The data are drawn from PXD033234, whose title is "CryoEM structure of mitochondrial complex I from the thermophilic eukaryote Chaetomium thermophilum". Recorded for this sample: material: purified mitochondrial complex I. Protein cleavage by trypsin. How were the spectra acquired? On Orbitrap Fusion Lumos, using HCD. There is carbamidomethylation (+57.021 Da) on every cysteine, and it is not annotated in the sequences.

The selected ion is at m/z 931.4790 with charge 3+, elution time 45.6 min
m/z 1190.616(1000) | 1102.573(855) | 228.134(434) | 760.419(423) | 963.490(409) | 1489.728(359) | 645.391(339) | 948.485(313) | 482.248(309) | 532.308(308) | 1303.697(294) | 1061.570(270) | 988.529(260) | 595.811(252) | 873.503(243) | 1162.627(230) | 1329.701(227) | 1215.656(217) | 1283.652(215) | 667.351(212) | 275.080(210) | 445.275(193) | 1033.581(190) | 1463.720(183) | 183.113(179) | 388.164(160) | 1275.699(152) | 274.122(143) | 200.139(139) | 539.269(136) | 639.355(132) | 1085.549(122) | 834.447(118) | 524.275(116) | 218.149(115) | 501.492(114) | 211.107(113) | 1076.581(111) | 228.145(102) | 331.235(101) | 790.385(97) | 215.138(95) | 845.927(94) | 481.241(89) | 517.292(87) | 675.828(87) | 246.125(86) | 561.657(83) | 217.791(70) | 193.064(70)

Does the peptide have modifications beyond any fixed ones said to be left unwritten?
No modification to report.

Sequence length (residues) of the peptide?
It has 25 residues.

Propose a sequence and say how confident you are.
LNPDRAPPSIEICNLNDIDLSNLAK (confident)

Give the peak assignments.
ion	m/z
a2+	200.139
b2-NH3+	211.107
y2+	218.149
b2+	228.134
int(RA)	228.145
int(IC-CO)	246.125
int(IC)	274.122
int(CN)	275.080
y3+	331.235
int(ICN)	388.164
y4+	445.275
y5+	532.308
b11++	595.811
a6+	639.355
y6+	645.391
b6+	667.351
y7+	760.419
b15++	845.927
y8+	873.503
b9+	948.485
y9+	988.529
a10+	1033.581
b10+	1061.570
y10-NH3+	1085.549
y10+	1102.573
a11+	1162.627
b11+	1190.616
y11+	1215.656
a12+	1275.699
b12+	1303.697
y12+	1329.701
b13+	1463.720
y13+	1489.728

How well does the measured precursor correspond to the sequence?
Taking 931.4798 as the calculated m/z, the error equals -0.8 ppm.

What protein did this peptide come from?
Saccharopine dehydrogenase NADP binding domain-containing protein (CTHT_0026100, G0S6A9, Chaetomium thermophilum), residues 59 to 83.

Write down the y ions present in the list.
y2, y3, y4, y5, y6, y7, y8, y9, y10, y11, y12 and y13.